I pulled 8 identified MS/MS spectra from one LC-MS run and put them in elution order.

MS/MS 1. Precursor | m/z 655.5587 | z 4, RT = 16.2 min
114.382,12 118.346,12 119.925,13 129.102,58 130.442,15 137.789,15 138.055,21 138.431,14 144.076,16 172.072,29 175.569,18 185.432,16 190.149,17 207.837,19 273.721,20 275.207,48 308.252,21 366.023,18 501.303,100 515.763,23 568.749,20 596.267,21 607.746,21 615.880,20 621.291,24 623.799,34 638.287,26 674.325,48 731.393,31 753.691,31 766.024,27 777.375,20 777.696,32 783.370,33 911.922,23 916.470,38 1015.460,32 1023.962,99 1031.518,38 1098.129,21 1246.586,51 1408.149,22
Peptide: NGTATKPENSGNTTSENGQTEPEKK (90%)
Modifications: none | Calculated mass: 2618.2056 Da | Error: +0.0 ppm | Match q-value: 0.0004 | Organism: Streptococcus pneumoniae | Order not shown by the fragments: N1-G2, T3-K6, P7-T13, S15-E16, G18-Q19, T20-E21, P22-E23
Annotated peaks:
114.382,12 [?] 118.346,12 [?] 119.925,13 [?] 129.102,58 [y1-H2O] 130.442,15 [?] 137.789,15 [?] 138.055,21 [?] 138.431,14 [?] 144.076,16 [a2] 172.072,29 [b2] 175.569,18 [?] 185.432,16 [?] 190.149,17 [?] 207.837,19 [?] 273.721,20 [?] 275.207,48 [y2] 308.252,21 [?] 366.023,18 [?] 501.303,100 [y4] 515.763,23 [y9^2] 568.749,20 [?] 596.267,21 [?] 607.746,21 [?] 615.880,20 [?] 621.291,24 [?] 623.799,34 [y11^2] 638.287,26 [?] 674.325,48 [y12^2] 731.393,31 [y6] 753.691,31 [?] 766.024,27 [?] 777.375,20 [?] 777.696,32 [?] 783.370,33 [?] 911.922,23 [?] 916.470,38 [y8] 1015.460,32 [?] 1023.962,99 [y19^2] 1031.518,38 [?] 1098.129,21 [?] 1246.586,51 [y11] 1408.149,22 [?]

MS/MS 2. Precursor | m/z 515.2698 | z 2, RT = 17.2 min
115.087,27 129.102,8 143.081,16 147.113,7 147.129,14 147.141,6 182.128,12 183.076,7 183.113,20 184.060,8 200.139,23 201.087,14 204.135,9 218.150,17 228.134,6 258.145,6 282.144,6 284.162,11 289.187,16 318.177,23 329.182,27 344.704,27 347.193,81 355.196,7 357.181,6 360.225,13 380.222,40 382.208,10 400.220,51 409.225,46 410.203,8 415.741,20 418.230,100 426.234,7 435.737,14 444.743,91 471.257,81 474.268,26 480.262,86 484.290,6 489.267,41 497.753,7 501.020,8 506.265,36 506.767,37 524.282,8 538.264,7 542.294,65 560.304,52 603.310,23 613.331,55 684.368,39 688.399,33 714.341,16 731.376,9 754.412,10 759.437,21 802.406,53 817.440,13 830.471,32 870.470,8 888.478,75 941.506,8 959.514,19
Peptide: QVAQEGVNGK (99%)
Modifications: none | Calculated mass: 1028.5251 Da | Error: -0.0 ppm | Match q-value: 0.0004 | Organism: Streptococcus pneumoniae | Order not shown by the fragments: Q1-V2, G6-V7
Annotated peaks:
115.087,27 [?] 129.102,8 [y1-H2O] 143.081,16 [?] 147.113,7 [y1] 147.129,14 [?] 147.141,6 [?] 182.128,12 [?] 183.076,7 [?] 183.113,20 [?] 184.060,8 [?] 200.139,23 [a2] 201.087,14 [?] 204.135,9 [y2] 218.150,17 [?] 228.134,6 [b2] 258.145,6 [?] 282.144,6 [b3-NH3] 284.162,11 [?] 289.187,16 [?] 318.177,23 [y3] 329.182,27 [?] 344.704,27 [?] 347.193,81 [?] 355.196,7 [?] 357.181,6 [y7-H2O^2] 360.225,13 [?] 380.222,40 [?] 382.208,10 [?] 400.220,51 [y4-NH3] 409.225,46 [?] 410.203,8 [b4-NH3] 415.741,20 [?] 418.230,100 [?] 426.234,7 [?] 435.737,14 [?] 444.743,91 [?] 471.257,81 [?] 474.268,26 [y5] 480.262,86 [?] 484.290,6 [?] 489.267,41 [?] 497.753,7 [?] 501.020,8 [?] 506.265,36 [parent-H2O^2] 506.767,37 [parent-H2O^2 13C] 524.282,8 [?] 538.264,7 [b5-H2O] 542.294,65 [?] 560.304,52 [?] 603.310,23 [y6] 613.331,55 [?] 684.368,39 [?] 688.399,33 [?] 714.341,16 [y7-NH3] 731.376,9 [y7] 754.412,10 [?] 759.437,21 [?] 802.406,53 [y8] 817.440,13 [?] 830.471,32 [?] 870.470,8 [?] 888.478,75 [?] 941.506,8 [?] 959.514,19 [?]

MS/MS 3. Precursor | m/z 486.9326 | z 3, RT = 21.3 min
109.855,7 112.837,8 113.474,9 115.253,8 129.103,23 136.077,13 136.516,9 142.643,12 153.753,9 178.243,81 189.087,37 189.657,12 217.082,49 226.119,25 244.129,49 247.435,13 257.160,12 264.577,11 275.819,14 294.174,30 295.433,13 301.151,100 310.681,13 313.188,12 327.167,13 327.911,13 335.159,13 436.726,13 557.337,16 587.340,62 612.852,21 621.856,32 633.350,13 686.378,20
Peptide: SEEAKQKAPELTK (90%)
Modifications: none | Calculated mass: 1457.7726 Da | Error: +2.3 ppm | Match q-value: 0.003 | Order not shown by the fragments: A4-A8, P9-K13
Annotated peaks:
109.855,7 [?] 112.837,8 [?] 113.474,9 [?] 115.253,8 [?] 129.103,23 [y1-H2O] 136.077,13 [?] 136.516,9 [?] 142.643,12 [?] 153.753,9 [?] 178.243,81 [?] 189.087,37 [a2] 189.657,12 [?] 217.082,49 [b2] 226.119,25 [?] 244.129,49 [?] 247.435,13 [?] 257.160,12 [?] 264.577,11 [?] 275.819,14 [?] 294.174,30 [y5^2] 295.433,13 [?] 301.151,100 [?] 310.681,13 [?] 313.188,12 [?] 327.167,13 [?] 327.911,13 [?] 335.159,13 [?] 436.726,13 [b8^2] 557.337,16 [y10^2] 587.340,62 [y5] 612.852,21 [y11-H2O^2] 621.856,32 [y11^2] 633.350,13 [?] 686.378,20 [y12^2]

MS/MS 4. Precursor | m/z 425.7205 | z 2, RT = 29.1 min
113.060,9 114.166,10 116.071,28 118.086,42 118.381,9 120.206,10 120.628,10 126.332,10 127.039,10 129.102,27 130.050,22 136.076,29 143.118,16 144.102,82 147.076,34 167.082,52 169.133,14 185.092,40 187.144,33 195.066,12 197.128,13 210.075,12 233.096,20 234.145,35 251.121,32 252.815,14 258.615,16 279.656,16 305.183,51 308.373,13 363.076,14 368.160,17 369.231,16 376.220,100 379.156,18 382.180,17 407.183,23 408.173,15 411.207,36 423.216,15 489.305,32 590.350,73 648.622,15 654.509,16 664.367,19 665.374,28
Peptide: EMTIAASK (99%)
Modifications: none | Calculated mass: 849.4266 Da | Error: -0.2 ppm | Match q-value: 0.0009 | Order not shown by the fragments: E1-M2, S7-K8
Annotated peaks:
113.060,9 [?] 114.166,10 [?] 116.071,28 [?] 118.086,42 [?] 118.381,9 [?] 120.206,10 [?] 120.628,10 [?] 126.332,10 [?] 127.039,10 [?] 129.102,27 [y1-H2O] 130.050,22 [?] 136.076,29 [?] 143.118,16 [?] 144.102,82 [?] 147.076,34 [?] 167.082,52 [?] 169.133,14 [?] 185.092,40 [?] 187.144,33 [?] 195.066,12 [?] 197.128,13 [?] 210.075,12 [?] 233.096,20 [a2] 234.145,35 [y2] 251.121,32 [?] 252.815,14 [?] 258.615,16 [?] 279.656,16 [?] 305.183,51 [y3] 308.373,13 [?] 363.076,14 [?] 368.160,17 [?] 369.231,16 [?] 376.220,100 [y4] 379.156,18 [?] 382.180,17 [?] 407.183,23 [?] 408.173,15 [?] 411.207,36 [?] 423.216,15 [?] 489.305,32 [y5] 590.350,73 [y6] 648.622,15 [?] 654.509,16 [?] 664.367,19 [?] 665.374,28 [?]

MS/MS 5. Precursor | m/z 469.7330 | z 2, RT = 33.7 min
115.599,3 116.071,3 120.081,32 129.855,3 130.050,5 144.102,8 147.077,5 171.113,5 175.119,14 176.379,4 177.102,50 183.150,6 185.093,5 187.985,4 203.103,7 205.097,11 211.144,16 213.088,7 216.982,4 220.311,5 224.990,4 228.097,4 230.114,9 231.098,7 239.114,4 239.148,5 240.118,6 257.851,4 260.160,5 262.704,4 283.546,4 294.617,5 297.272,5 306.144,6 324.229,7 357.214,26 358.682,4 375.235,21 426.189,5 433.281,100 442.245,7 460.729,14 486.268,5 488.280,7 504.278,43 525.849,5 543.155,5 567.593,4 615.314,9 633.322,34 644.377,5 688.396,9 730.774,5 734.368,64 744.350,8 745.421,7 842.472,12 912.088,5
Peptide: GFTEETVR (99%)
Modifications: none | Calculated mass: 937.4505 Da | Error: +1.0 ppm | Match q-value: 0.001 | Organism: Streptococcus pneumoniae | Order not shown by the fragments: G1-F2, T6-V7
Annotated peaks:
115.599,3 [?] 116.071,3 [?] 120.081,32 [immonium F] 129.855,3 [?] 130.050,5 [?] 144.102,8 [?] 147.077,5 [?] 171.113,5 [?] 175.119,14 [y1] 176.379,4 [?] 177.102,50 [a2] 183.150,6 [?] 185.093,5 [?] 187.985,4 [?] 203.103,7 [int. TE-CO] 205.097,11 [b2] 211.144,16 [?] 213.088,7 [int. TE-H2O] 216.982,4 [?] 220.311,5 [?] 224.990,4 [?] 228.097,4 [?] 230.114,9 [?] 231.098,7 [int. TE] 239.114,4 [?] 239.148,5 [?] 240.118,6 [?] 257.851,4 [?] 260.160,5 [?] 262.704,4 [?] 283.546,4 [?] 294.617,5 [?] 297.272,5 [?] 306.144,6 [b3] 324.229,7 [?] 357.214,26 [?] 358.682,4 [y6-H2O^2] 375.235,21 [y3] 426.189,5 [?] 433.281,100 [?] 442.245,7 [?] 460.729,14 [parent-H2O^2] 486.268,5 [y4-H2O] 488.280,7 [?] 504.278,43 [y4] 525.849,5 [?] 543.155,5 [?] 567.593,4 [?] 615.314,9 [y5-H2O] 633.322,34 [y5] 644.377,5 [?] 688.396,9 [?] 730.774,5 [?] 734.368,64 [y6] 744.350,8 [?] 745.421,7 [?] 842.472,12 [?] 912.088,5 [?]

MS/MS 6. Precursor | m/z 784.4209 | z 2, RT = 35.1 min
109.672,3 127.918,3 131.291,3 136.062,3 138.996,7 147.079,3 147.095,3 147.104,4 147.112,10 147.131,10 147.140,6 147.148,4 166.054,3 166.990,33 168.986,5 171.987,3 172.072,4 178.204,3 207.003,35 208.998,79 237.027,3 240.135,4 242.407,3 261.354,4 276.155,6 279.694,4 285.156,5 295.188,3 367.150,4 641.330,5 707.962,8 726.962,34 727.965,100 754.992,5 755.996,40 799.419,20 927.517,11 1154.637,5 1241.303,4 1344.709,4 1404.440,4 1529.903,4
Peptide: GNIEQVKPETPVEK (90%)
Modifications: none | Calculated mass: 1566.8253 Da | Error: +1.2 ppm | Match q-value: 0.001 | Order not shown by the fragments: G1-N2, Q5-V6, P8-V12
Annotated peaks:
109.672,3 [?] 127.918,3 [?] 131.291,3 [?] 136.062,3 [?] 138.996,7 [?] 147.079,3 [?] 147.095,3 [?] 147.104,4 [?] 147.112,10 [y1] 147.131,10 [?] 147.140,6 [?] 147.148,4 [?] 166.054,3 [?] 166.990,33 [?] 168.986,5 [?] 171.987,3 [?] 172.072,4 [b2] 178.204,3 [?] 207.003,35 [?] 208.998,79 [?] 237.027,3 [?] 240.135,4 [?] 242.407,3 [?] 261.354,4 [?] 276.155,6 [y2] 279.694,4 [?] 285.156,5 [b3] 295.188,3 [?] 367.150,4 [?] 641.330,5 [b6] 707.962,8 [?] 726.962,34 [?] 727.965,100 [?] 754.992,5 [?] 755.996,40 [?] 799.419,20 [y7] 927.517,11 [y8] 1154.637,5 [y10] 1241.303,4 [?] 1344.709,4 [?] 1404.440,4 [?] 1529.903,4 [?]

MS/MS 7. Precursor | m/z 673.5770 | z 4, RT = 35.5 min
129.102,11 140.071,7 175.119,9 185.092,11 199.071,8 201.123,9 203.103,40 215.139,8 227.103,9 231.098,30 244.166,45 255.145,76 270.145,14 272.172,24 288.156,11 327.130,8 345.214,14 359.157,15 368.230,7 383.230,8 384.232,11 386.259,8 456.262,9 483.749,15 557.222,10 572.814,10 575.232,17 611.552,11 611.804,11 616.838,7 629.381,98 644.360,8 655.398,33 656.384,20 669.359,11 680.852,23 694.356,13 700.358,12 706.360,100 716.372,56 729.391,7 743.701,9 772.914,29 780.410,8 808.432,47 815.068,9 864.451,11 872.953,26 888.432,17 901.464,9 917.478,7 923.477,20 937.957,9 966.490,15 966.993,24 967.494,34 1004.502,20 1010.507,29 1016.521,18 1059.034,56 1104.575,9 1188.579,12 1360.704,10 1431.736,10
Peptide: TEQSEPSSTEAIASEKKEDEAVTPK (99%)
Modifications: none | Calculated mass: 2690.2770 Da | Error: +0.7 ppm | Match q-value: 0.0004 | Order not shown by the fragments: T1-E2, S4-E5, S14-E15, E18-D19, E20-V22, P24-K25
Annotated peaks:
129.102,11 [y1-H2O] 140.071,7 [?] 175.119,9 [?] 185.092,11 [int. PS] 199.071,8 [?] 201.123,9 [int. VT] 203.103,40 [a2] 215.139,8 [?] 227.103,9 [int. EP] 231.098,30 [b2] 244.166,45 [y2] 255.145,76 [?] 270.145,14 [?] 272.172,24 [?] 288.156,11 [?] 327.130,8 [?] 345.214,14 [y3] 359.157,15 [b3] 368.230,7 [?] 383.230,8 [?] 384.232,11 [?] 386.259,8 [?] 456.262,9 [?] 483.749,15 [?] 557.222,10 [b5-H2O] 572.814,10 [y10^2] 575.232,17 [b5] 611.552,11 [?] 611.804,11 [?] 616.838,7 [?] 629.381,98 [?] 644.360,8 [y6] 655.398,33 [?] 656.384,20 [?] 669.359,11 [?] 680.852,23 [y12^2] 694.356,13 [?] 700.358,12 [?] 706.360,100 [y20^3] 716.372,56 [y13^2] 729.391,7 [?] 743.701,9 [?] 772.914,29 [y14^2] 780.410,8 [?] 808.432,47 [y15^2] 815.068,9 [?] 864.451,11 [?] 872.953,26 [y16^2] 888.432,17 [y8] 901.464,9 [?] 917.478,7 [?] 923.477,20 [y17^2] 937.957,9 [?] 966.490,15 [?] 966.993,24 [y18^2] 967.494,34 [y18^2 13C] 1004.502,20 [?] 1010.507,29 [y19^2] 1016.521,18 [y9] 1059.034,56 [y20^2] 1104.575,9 [?] 1188.579,12 [?] 1360.704,10 [y12] 1431.736,10 [y13]

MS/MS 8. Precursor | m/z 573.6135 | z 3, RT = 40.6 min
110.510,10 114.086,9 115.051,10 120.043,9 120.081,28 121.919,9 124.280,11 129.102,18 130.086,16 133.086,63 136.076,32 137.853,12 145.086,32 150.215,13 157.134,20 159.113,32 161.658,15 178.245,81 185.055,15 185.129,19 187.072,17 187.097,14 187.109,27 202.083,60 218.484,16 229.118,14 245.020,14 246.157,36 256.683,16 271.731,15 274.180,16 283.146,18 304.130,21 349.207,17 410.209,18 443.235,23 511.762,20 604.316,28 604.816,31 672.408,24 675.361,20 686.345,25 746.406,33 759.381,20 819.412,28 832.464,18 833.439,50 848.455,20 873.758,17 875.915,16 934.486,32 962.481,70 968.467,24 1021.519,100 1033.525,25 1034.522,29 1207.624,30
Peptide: SNFYSVSTSADGKEVK (90%)
Modifications: none | Calculated mass: 1717.8159 Da | Error: +1.6 ppm | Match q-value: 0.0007 | Organism: Streptococcus pneumoniae | Order not shown by the fragments: S1-N2, F3-Y4, S5-V6, A10-K16
Annotated peaks:
110.510,10 [?] 114.086,9 [?] 115.051,10 [?] 120.043,9 [?] 120.081,28 [immonium F] 121.919,9 [?] 124.280,11 [?] 129.102,18 [y1-H2O] 130.086,16 [y1-NH3] 133.086,63 [?] 136.076,32 [immonium Y] 137.853,12 [?] 145.086,32 [?] 150.215,13 [?] 157.134,20 [?] 159.113,32 [?] 161.658,15 [?] 178.245,81 [?] 185.055,15 [b2-NH3] 185.129,19 [?] 187.072,17 [?] 187.097,14 [?] 187.109,27 [?] 202.083,60 [b2] 218.484,16 [?] 229.118,14 [?] 245.020,14 [?] 246.157,36 [?] 256.683,16 [?] 271.731,15 [?] 274.180,16 [?] 283.146,18 [?] 304.130,21 [?] 349.207,17 [?] 410.209,18 [?] 443.235,23 [?] 511.762,20 [?] 604.316,28 [y12^2] 604.816,31 [y12^2 13C] 672.408,24 [?] 675.361,20 [?] 686.345,25 [?] 746.406,33 [y7] 759.381,20 [y14^2] 819.412,28 [?] 832.464,18 [?] 833.439,50 [y8] 848.455,20 [?] 873.758,17 [?] 875.915,16 [?] 934.486,32 [y9] 962.481,70 [?] 968.467,24 [?] 1021.519,100 [y10] 1033.525,25 [?] 1034.522,29 [?] 1207.624,30 [y12]

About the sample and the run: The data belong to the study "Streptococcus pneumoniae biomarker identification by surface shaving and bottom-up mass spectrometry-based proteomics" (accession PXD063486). Sample origin: Streptococcus pneumoniae. The digest was prepared with trypsin.